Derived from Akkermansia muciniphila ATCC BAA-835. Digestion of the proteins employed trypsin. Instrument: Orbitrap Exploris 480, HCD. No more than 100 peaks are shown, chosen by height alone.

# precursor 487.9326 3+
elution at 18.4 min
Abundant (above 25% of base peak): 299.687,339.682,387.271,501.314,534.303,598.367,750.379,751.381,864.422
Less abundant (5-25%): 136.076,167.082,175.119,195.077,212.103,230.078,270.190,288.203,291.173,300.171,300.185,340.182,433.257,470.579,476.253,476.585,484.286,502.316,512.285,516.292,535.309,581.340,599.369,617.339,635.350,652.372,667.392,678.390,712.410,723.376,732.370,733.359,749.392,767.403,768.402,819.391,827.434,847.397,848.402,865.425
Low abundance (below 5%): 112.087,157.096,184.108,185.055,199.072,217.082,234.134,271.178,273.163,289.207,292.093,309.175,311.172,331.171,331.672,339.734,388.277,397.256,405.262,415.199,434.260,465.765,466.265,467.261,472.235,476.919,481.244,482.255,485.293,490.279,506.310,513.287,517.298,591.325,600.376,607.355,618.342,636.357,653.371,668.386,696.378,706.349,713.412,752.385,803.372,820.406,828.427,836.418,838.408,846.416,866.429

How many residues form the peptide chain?
Residue count: 12.

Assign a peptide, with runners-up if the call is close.
- RLYTTDNPNVLR	0.99

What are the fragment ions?
immonium R-17 = 112.087; immonium Y = 136.076; y1 = 175.119; int. NP-28 = 184.108; int. TD-18 = 199.072; int. NP = 212.103; int. TD = 217.082; int. DN = 230.078; b2 = 270.190; y2-17 = 271.178; y2 = 288.203; y2 13C = 289.207; y5-17^2 = 291.173; y5^2 = 299.687; b5-18^2 = 309.175; int. PNV = 311.172; y3 = 387.271; y3 13C = 388.277; a3 = 405.262; b3 = 433.257; b3 13C = 434.260; b8-18^2 = 472.235; b8^2 = 481.244; prec-17^3 = 482.255; y4-17 = 484.286; y4-17 13C = 485.293; y4 = 501.314; y4 13C = 502.316; a4 = 506.310; b4-18 = 516.292; b4-18 13C = 517.298; b4 = 534.303; b4 13C = 535.309; y5-17 = 581.340; y5 = 598.367; y5 13C = 599.369; y5 13C2 = 600.376; a5 = 607.355; b5-18 = 617.339; b5-18 13C = 618.342; b5 = 635.350; b5 13C = 636.357; y6 = 712.410; y6 13C = 713.412; b6-18 = 732.370; b6 = 750.379; b6 13C = 751.381; b6 13C2 = 752.385; y7 = 827.434; b7-18 = 846.416; b7-17 = 847.397; b7-17 13C = 848.402; b7 = 864.422; b7 13C = 865.425; b7 13C2 = 866.429

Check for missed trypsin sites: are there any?
Yes, 1; the enzyme did not cut after R1.

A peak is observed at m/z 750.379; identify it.
The ion b6 accounts for m/z 750.379: the first 6 residues (RLYTTD), charge 1+.

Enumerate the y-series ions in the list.
y1, y2, y3, y4, y5, y6 and y7.